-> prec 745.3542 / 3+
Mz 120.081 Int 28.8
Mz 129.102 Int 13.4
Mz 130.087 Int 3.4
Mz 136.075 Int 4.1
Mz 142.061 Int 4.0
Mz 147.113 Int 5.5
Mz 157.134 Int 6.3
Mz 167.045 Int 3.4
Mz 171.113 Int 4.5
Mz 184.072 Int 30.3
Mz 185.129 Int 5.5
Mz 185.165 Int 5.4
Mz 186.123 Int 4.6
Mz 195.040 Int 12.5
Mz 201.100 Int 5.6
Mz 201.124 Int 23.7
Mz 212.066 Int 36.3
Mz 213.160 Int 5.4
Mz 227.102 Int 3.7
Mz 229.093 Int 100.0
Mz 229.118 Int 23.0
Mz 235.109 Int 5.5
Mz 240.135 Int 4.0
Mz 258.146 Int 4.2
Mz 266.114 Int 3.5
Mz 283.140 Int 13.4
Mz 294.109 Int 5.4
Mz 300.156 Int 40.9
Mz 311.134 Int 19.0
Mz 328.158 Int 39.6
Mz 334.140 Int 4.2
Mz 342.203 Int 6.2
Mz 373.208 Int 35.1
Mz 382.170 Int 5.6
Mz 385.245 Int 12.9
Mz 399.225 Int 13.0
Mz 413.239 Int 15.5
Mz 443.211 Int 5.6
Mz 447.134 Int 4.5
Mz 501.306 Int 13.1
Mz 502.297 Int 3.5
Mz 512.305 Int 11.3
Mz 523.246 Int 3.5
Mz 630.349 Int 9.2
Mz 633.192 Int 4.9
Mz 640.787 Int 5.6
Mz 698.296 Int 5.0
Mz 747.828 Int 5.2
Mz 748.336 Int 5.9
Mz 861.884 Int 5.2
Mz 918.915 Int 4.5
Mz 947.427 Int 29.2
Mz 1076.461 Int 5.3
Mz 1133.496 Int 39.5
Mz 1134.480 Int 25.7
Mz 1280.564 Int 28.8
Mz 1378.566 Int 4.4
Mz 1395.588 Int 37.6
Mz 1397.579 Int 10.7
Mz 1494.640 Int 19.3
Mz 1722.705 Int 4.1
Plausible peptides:
- NNVALDIVDFGETDDDKPEK | 99%
Modifications: none
Chemical formula: C95H148N24O38
Calculated mass: 2233.0386 Da
Precursor mass error: +1.0 ppm
Cleavages seen: 12 of 19
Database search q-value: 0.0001
Neutral mass: 2233.041 Da
Residues the ladder does not order: A4-L5, D6-I7, T13-D16, P18-E19
Peak identities: immonium F at 120.081, y1-H2O at 129.102, y1-NH3 at 130.087, y1 at 147.113, int. AL-CO at 157.134, int. VA at 171.113, int. AL at 185.129, int. IV-CO at 185.165, a2 at 201.100, int. LD-CO at 201.124, b2-NH3 at 212.066, int. IV at 213.160, int. PE at 227.102, b2 at 229.093, int. LD at 229.118, y2-H2O at 258.146, y5-NH3++ at 300.156, b3-NH3 at 311.134, b3 at 328.158, int. FGE at 334.140, int. LDI at 342.203, y3 at 373.208, b4-NH3 at 382.170, int. VALD at 399.225, int. ALDI at 413.239, int. DIVD at 443.211, int. TDDD at 447.134, y4 at 501.306, y11++ at 640.787, y12++ at 698.296, y13++ at 747.828, y13++ isotope at 748.336, y15++ at 861.884, y8 at 947.427, y9 at 1076.461, y10 at 1133.496, y11 at 1280.564, y12-NH3 at 1378.566, y12 at 1395.588, y13 at 1494.640

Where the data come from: Digestion: trypsin. Mass spectrometer: Q Exactive.